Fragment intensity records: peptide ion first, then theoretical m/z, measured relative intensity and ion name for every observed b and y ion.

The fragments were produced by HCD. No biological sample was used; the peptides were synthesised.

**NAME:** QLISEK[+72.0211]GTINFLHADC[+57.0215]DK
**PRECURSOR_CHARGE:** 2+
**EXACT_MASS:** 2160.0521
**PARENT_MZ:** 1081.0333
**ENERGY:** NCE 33
147.113 21 <y1+>
242.150 100 <b2+>
262.140 14 <y2+>
355.234 52 <b3+>
442.266 8 <b4+>
1390.642 27 <y12+>
$$$$

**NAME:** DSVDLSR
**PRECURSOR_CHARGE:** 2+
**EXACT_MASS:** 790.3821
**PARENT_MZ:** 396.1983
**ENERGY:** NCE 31
175.119 20 <y1+>
203.066 23 <b2+>
245.635 1 <y4++>
262.151 11 <y2+>
295.169 4 <y5++>
302.135 3 <b3+>
375.235 37 <y3+>
417.162 1 <b4+>
490.262 100 <y4+>
589.330 48 <y5+>
617.278 1 <b6+>
676.362 4 <y6+>
$$$$

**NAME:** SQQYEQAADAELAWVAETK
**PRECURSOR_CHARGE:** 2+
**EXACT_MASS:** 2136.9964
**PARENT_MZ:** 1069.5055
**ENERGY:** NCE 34
147.113 25 <y1+>
216.098 100 <b2+>
248.160 55 <y2+>
344.156 93 <b3+>
377.203 19 <y3+>
448.240 97 <y4+>
507.220 35 <b4+>
547.309 63 <y5+>
733.388 58 <y6+>
804.425 51 <y7+>
835.358 19 <b7+>
917.509 23 <y8+>
1117.589 39 <y10+>
1232.616 48 <y11+>
1303.653 46 <y12+>
1374.690 52 <y13+>
1631.791 23 <y15+>
$$$$

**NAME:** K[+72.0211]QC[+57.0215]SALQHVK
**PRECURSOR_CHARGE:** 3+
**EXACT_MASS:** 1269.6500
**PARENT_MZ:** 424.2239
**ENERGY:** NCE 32
147.113 100 <y1+>
192.124 10 <y3++>
246.181 41 <y2+>
256.153 4 <y4++>
288.626 19 <b4++>
312.695 24 <y5++>
329.182 54 <b2+>
383.240 74 <y3+>
391.730 13 <y7++>
444.716 14 <b7++>
511.299 74 <y4+>
562.779 18 <b9++>
624.383 59 <y5+>
695.420 17 <y6+>
782.452 13 <y7+>
1070.541 1 <y9+>
$$$$

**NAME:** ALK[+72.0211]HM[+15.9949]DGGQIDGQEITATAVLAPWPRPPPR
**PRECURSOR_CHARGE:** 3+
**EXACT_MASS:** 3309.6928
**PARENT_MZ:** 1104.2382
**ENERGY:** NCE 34
175.119 22 <y1+>
185.128 10 <b2+>
360.219 5 <y6++>
385.245 47 <b3+>
466.277 40 <y4+>
501.785 29 <y8++>
522.303 35 <b4+>
537.304 19 <y9++>
593.846 11 <y10++>
643.380 7 <y11++>
669.339 28 <b5+>
678.899 6 <y12++>
719.431 6 <y6+>
729.422 6 <y13++>
764.941 6 <y14++>
784.366 7 <b6+>
784.854 6 <b14++>
815.465 11 <y15++>
841.387 6 <b7+>
841.396 6 <b15++>
872.007 16 <y16++>
936.528 9 <y17++>
1000.557 6 <y18++>
1002.563 27 <y8+>
1026.467 9 <b9+>
1029.068 100 <y19++>
1073.600 6 <y9+>
1086.582 38 <y20++>
1139.551 7 <b10+>
1143.124 25 <y21++>
1186.684 8 <y10+>
1207.153 8 <y22++>
1235.664 8 <y23++>
1254.578 11 <b11+>
1264.174 64 <y24++>
1321.688 34 <y25++>
1395.206 16 <y26++>
1423.219 14 <b26++>
1463.735 6 <y27++>
$$$$

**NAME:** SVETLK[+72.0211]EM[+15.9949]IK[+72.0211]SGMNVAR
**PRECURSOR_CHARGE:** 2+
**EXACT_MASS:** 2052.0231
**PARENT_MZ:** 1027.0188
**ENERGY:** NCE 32
175.119 54 <y1+>
187.108 25 <b2+>
246.156 12 <y2+>
316.150 68 <b3+>
345.224 14 <y3+>
417.198 26 <b4+>
459.267 13 <y4+>
530.282 21 <b5+>
590.308 21 <y5+>
647.329 36 <y6+>
734.361 24 <y7+>
762.381 29 <y12++>
859.441 6 <b7+>
934.477 45 <y8+>
1047.562 44 <y9+>
1194.597 46 <y10+>
1323.640 100 <y11+>
1523.756 32 <y12+>
1594.770 21 <b13+>
$$$$

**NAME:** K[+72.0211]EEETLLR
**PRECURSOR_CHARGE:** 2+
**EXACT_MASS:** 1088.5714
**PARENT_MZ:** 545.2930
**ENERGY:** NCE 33
175.119 38 <y1+>
288.203 12 <y2+>
330.166 27 <b2+>
401.287 8 <y3+>
458.237 13 <b7++>
459.209 13 <b3+>
502.335 20 <y4+>
631.377 26 <y5+>
760.420 100 <y6+>
889.463 60 <y7+>
915.467 7 <b7+>
$$$$

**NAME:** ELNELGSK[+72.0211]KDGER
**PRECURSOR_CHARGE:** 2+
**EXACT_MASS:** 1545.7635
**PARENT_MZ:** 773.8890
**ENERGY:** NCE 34
175.119 100 <y1+>
243.134 6 <b2+>
304.162 9 <y2+>
357.177 6 <b3+>
743.357 39 <b7+>
1190.601 13 <y10+>
1243.616 11 <b11+>
1304.644 13 <y11+>
1372.659 42 <b12+>
$$$$